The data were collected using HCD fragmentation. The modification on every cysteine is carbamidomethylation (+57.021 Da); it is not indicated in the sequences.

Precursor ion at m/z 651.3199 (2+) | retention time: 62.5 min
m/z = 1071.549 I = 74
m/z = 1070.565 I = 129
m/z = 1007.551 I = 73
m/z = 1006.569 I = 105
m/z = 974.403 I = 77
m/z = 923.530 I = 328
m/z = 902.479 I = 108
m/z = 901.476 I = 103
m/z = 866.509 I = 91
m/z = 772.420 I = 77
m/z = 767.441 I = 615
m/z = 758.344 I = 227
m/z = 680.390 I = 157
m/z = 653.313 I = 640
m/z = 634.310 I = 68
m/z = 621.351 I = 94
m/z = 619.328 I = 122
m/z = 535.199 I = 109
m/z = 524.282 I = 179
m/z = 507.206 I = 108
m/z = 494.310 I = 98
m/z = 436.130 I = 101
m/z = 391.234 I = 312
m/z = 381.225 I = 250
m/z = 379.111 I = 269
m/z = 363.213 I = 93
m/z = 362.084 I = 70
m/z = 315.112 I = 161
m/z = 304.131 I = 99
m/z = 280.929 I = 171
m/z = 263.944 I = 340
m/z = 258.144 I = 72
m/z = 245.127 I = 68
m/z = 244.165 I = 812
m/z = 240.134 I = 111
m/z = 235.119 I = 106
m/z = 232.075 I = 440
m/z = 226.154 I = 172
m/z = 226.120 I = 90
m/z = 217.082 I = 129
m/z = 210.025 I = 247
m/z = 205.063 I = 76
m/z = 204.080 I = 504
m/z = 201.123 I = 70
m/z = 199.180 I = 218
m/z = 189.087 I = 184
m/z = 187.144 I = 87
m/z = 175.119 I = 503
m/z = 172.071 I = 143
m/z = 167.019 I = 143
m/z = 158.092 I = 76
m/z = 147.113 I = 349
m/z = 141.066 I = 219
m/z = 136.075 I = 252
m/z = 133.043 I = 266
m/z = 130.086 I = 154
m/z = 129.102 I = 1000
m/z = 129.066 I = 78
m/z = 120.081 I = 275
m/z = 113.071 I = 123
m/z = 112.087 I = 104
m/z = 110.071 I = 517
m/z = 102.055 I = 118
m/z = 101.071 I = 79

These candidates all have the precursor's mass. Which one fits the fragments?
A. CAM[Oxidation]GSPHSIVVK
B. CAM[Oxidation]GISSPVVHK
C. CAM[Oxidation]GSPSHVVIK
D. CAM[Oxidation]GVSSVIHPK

D, which is CAM[Oxidation]GVSSVIHPK. In terms of matched b and y ions, the counts are 7 for A, 7 for B, 7 for C and 12 for D.

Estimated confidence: 0.99
Peak labels: [(129.102, "y(1)-H2O"), (244.165, "y(2)"), (767.441, "y(7)"), (110.071, "H immonium"), (204.080, "a(2)"), (232.075, "b(2)"), (147.113, "y(1)"), (923.530, "y(9)"), (379.111, "b(3)"), (133.043, "a(1)"), (381.225, "y(3)"), (226.154, "y(2)-H2O"), (315.112, "b(3)-CH4SO"), (130.086, "y(1)-NH3"), (1070.565, "y(10)"), (535.199, "b(5)"), (507.206, "a(5)"), (1006.569, "y(10)-CH4SO"), (436.130, "b(4)"), (304.131, "internal M[Oxidation]GV"), (494.310, "y(4)"), (363.213, "y(3)-H2O"), (866.509, "y(8)")]